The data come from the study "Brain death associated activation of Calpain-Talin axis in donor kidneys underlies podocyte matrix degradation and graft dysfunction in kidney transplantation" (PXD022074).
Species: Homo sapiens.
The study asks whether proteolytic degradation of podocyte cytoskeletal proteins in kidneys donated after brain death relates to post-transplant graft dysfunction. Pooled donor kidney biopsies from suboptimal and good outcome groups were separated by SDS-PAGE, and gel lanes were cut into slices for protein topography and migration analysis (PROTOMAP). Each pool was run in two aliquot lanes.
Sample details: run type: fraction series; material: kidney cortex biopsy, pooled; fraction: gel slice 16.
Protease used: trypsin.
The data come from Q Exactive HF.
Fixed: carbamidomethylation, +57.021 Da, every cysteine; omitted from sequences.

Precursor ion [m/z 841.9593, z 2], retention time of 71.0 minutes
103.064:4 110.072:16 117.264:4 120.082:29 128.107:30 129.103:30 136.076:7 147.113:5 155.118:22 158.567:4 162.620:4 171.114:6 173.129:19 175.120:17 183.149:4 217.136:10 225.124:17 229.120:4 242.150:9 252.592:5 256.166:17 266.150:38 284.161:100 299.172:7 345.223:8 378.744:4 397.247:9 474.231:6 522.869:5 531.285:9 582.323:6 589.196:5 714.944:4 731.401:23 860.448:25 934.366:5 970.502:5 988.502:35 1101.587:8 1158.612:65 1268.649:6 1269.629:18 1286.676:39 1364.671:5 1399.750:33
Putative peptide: (ac)-LQIQGLQESLGEGIR
P(correct): 85%
Next best: none close
Chemical formula: C72H123N21O25 | Calculated mass: 1681.8999 Da | Bond coverage: 10 of 14 | Protein match: Glycine N-acyltransferase-like protein 1 (GLYATL1, Q969I3) | Position in protein: 101-115 | Taxon: Homo sapiens
Fragment assignments: 128.107 a1; 171.114 GL internal; 175.120 y1; 242.150 QI internal; 256.166 a2; 266.150 b2-H2O; 284.161 b2; 299.172 IQG internal; 345.223 y3; 397.247 b3; 531.285 y5; 582.323 b5; 731.401 y7; 860.448 y8; 970.502 y9-H2O; 988.502 y9; 1101.587 y10; 1158.612 y11; 1268.649 y12-H2O; 1269.629 y12-NH3; 1286.676 y12; 1399.750 y13